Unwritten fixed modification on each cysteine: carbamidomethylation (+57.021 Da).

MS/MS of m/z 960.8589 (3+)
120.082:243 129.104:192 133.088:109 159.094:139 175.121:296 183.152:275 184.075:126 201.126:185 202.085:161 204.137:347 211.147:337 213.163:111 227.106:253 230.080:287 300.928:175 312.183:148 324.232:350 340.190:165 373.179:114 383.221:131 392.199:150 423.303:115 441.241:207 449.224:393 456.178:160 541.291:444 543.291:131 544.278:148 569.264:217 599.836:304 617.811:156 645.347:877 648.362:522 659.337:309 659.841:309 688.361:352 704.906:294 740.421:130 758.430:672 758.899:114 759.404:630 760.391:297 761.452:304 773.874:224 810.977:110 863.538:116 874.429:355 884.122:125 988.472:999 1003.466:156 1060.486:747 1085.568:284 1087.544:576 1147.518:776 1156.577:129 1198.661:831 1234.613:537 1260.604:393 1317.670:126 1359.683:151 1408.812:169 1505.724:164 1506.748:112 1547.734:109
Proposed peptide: KGWATTIPTELPILVISGDQDPVGGMGK
ID confidence: firm, 99%
PTMs: none | Elemental formula: C129H210N32O40S | Monoisotopic mass: 2879.5103 Da | Mass error: +15.5 ppm | Share of listed intensity explained: 53% | Backbone bonds with an ion: 14 of 27 | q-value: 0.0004 | Stretches of unproven order: K1-T6, P8-E10, D19-V23, G25-M26, G27-K28
Peak labels: y1-H2O (129.104) | immonium W (159.094) | internal-IP-CO (183.152) | internal-IS (201.126) | y2 (204.137) | internal-IP (211.147) | internal-LV (213.163) | internal-LPI (324.232) | internal-ELP (340.190) | internal-ISGD (373.179) | y4 (392.199) | internal-PILV (423.303) | internal-IPTE (441.241) | y5 (449.224) | b10²⁺ (543.291) | b11²⁺ (599.836) | b6 (645.347) | b12²⁺ (648.362) | b13²⁺ (704.906) | b7-H2O (740.421) | b7 (758.430) | b14²⁺ (761.452) | b15²⁺ (810.977) | y10 (1003.466) | y11 (1060.486) | b10 (1085.568) | y12 (1147.518) | b11 (1198.661) | y13 (1260.604) | y14 (1359.683) | b13 (1408.812)
Probable second peptide in the scan: NDPELGKYWASLGDVFVNDAFGTAHR (3+, m/z 960.48): y1 (175.121) | b2 (230.080) | y2 (312.183) | y3 (383.221) | b4 (456.178) | y5 (541.291) | b5 (569.264) | y6 (688.361) | y7 (759.404) | y8 (874.429) | y9 (988.472) | y10 (1087.544) | y11 (1234.613) | y14 (1505.724)

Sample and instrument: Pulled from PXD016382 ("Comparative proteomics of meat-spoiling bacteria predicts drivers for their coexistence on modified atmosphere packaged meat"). Conditions of this sample: material: bacterial cells; medium: meat simulation medium; time: exponential growth phase. enzyme=trypsin. Fragmentation: HCD; instrument: Q Exactive HF-X.